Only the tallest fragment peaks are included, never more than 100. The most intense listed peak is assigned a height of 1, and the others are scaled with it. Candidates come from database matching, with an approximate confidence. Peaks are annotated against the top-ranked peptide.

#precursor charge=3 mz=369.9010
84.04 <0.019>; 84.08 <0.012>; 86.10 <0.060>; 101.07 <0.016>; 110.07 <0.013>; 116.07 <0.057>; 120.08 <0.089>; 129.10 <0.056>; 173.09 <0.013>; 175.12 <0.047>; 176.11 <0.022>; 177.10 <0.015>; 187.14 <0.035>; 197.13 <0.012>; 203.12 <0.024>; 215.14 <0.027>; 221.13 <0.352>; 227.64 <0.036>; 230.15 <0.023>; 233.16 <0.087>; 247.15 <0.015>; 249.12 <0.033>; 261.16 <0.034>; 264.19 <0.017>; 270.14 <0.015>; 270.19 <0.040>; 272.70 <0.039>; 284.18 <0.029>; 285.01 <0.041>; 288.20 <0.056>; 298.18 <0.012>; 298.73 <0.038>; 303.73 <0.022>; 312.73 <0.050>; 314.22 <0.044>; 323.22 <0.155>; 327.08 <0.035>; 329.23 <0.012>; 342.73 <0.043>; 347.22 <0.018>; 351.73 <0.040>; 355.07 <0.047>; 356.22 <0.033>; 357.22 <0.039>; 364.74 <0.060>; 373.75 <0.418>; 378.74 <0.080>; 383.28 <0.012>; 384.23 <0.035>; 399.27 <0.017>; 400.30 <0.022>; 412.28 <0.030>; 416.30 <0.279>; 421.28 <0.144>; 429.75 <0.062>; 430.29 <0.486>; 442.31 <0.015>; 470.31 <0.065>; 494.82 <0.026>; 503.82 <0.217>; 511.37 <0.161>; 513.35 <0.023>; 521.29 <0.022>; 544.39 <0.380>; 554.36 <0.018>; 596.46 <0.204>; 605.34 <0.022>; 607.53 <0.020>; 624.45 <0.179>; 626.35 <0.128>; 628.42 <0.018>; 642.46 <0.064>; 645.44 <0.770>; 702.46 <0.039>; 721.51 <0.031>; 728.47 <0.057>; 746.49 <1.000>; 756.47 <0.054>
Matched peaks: y6+ 746.49, y5+ 645.44, y7++ 430.29, y6++ 373.75, y4+ 544.39, a2+ 221.13, y3+ 416.30, y8++ 503.82, y5++ 323.22, y7-H2O++ 421.28, imm. F 120.08, FL-CO internal 233.16, y6-H2O++ 364.74, imm. L/I 86.10, y6-H2O+ 728.47, y2+ 288.20, y1+ 175.12, y5-H2O++ 314.22, y4++ 272.70, LT-CO internal 187.14, FL internal 261.16, b2+ 249.12, LT internal 215.14, y8-H2O++ 494.82, TK internal 230.15, y3-NH3+ 399.27, y4-NH3++ 264.19, imm. K-NH3 84.08, LT-H2O internal 197.13
Top hit: TFLTTKKLR
Posterior probability: 0.99
Elemental formula: C51H90N14O13; Calculated monoisotopic mass: 1106.6812 Da; Bonds covered: 8 of 8; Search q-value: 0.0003; Protein match: Asporin (Aspn, Q99MQ4); Residues: 138-146; Taxon: Mus musculus; Residues the ladder does not order: none

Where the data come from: Sample from Mus musculus. Experimental condition: strain: CBB6F1; material: mandible (dentary); genotype: wild type; treatment: post-mortem at 21 °C; time: 24 h post-mortem. For digestion, trypsin was used. Run on Q Exactive.